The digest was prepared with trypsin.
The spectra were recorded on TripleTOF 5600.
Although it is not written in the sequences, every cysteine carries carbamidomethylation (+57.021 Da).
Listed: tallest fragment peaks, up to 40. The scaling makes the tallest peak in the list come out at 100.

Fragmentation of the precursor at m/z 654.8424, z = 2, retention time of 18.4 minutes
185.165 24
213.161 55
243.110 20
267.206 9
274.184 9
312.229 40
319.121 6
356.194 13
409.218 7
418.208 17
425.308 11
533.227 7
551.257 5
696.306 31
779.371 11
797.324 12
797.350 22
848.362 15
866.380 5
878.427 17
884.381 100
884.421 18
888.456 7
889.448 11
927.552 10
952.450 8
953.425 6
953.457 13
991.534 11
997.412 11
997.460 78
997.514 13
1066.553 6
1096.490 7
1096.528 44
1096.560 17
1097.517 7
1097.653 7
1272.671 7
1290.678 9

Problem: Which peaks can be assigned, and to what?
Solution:
  418.208 y3 +NER
  533.227 y4 +D
  696.306 y5 +Y
  797.350 y6 +T
  884.381 y7 +S
  997.460 y8 +L
  1096.528 y9 +V
  213.161 b2 +VL
  312.229 b3 +V
  425.308 b4 +L
  866.380 y7-H2O
  185.165 a2

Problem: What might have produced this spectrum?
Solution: VLVLSTYDNER - almost certain, 99%

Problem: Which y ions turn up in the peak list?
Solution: y3, y4, y5, y6, y7, y8 and y9.

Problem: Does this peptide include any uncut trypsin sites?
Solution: No missed sites.

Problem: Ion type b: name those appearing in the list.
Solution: b2, b3 and b4.